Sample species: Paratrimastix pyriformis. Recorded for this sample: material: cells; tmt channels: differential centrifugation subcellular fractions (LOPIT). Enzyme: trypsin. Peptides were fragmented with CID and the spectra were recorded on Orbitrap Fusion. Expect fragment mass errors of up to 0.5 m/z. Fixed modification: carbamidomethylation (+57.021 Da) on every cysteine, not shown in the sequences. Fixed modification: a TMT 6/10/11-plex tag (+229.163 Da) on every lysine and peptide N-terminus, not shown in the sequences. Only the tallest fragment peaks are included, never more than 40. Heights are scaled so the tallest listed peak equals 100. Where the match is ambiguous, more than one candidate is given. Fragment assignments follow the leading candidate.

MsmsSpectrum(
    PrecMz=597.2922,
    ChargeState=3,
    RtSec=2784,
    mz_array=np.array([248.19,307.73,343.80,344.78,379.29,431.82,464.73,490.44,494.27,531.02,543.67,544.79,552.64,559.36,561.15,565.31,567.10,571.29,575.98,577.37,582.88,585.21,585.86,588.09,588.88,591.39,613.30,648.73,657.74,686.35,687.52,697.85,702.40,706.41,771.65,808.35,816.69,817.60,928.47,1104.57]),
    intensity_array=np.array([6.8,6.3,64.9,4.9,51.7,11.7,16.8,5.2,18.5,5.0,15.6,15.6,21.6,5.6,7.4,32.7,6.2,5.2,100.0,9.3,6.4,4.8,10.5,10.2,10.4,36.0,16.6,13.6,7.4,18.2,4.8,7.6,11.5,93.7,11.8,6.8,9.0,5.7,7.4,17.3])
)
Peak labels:
* 379.29 = y3 +GFR
* 494.27 = y4 +N(+0.98)
* 565.31 = y5 +A
* 702.40 = y6 +H
* 431.82 = y7++ +C
* 1104.57 = y9 +LE
* 552.64 = y9++
* 571.29 = b4
* 686.35 = b5 +D
* 343.80 = b5++
* 928.47 = b7 +LE
* 464.73 = b7++
* 544.79 = b8++ +C
* 613.30 = b9++ +H
* 648.73 = b10++ +A
* 706.41 = b11++ +N(+0.98)
* 808.35 = b13++ +GF
* 591.39 = precursor-H2O+++
* 687.52 = b5 iso1
Candidates, best first: {"RGAGDLECHAN(+0.98)GFR": "99%"}
Modifications: deamidation on N11
Formula: C71[13C]4H117N24[15N]O24S
Calculated monoisotopic mass: 1788.8529 Da
Precursor error: +1.1 ppm
Matched intensity: 64%
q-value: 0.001
Neutral mass: 1788.855 Da
Stretches of unproven order: R1-G4, L6-E7, G12-F13